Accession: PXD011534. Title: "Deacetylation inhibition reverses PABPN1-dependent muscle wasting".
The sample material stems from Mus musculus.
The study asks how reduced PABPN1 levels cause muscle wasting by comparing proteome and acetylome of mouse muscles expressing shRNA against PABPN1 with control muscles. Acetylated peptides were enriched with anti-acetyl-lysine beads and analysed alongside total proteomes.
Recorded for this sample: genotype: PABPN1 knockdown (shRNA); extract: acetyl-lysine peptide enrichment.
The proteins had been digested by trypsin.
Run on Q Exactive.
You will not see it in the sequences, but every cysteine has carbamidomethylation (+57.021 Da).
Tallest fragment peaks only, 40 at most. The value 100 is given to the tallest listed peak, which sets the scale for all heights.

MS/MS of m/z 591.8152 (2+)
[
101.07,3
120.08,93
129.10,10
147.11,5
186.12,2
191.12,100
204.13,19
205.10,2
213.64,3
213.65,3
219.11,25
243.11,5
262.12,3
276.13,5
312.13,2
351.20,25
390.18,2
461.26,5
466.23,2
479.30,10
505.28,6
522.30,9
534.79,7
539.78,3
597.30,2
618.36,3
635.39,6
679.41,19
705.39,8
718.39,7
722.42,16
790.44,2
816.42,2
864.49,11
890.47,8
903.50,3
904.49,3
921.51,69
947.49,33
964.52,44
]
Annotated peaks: {"Q immonium": 101.07, "F immonium": 120.08, "y_1-H2O": 129.10, "y_1": 147.11, "y_2-H2O": 186.12, "a_2": 191.12, "y_2": 204.13, "int FG": 205.10, "b_2": 219.11, "int GGQ": 243.11, "int FGG": 262.12, "b_3": 276.13, "y_3": 351.20, "int FGGQ": 390.18, "y_4-NH3": 505.28, "y_4": 522.30, "y_5-NH3": 618.36, "y_5": 635.39, "y_6-NH3": 705.39, "y_6": 722.42, "y_8-NH3": 890.47, "y_9-NH3": 947.49, "y_9": 964.52}
ID: AFGGQSLK(carb)FGK (0.75); else (carb)-AFGGQSLKFGK (0.10)
From protein: Succinate dehydrogenase [ubiquinone] flavoprotein subunit, mitochondrial (Sdha, Q8K2B3)
Protein positions: 172-182
Precursor neutral mass: 1181.616 Da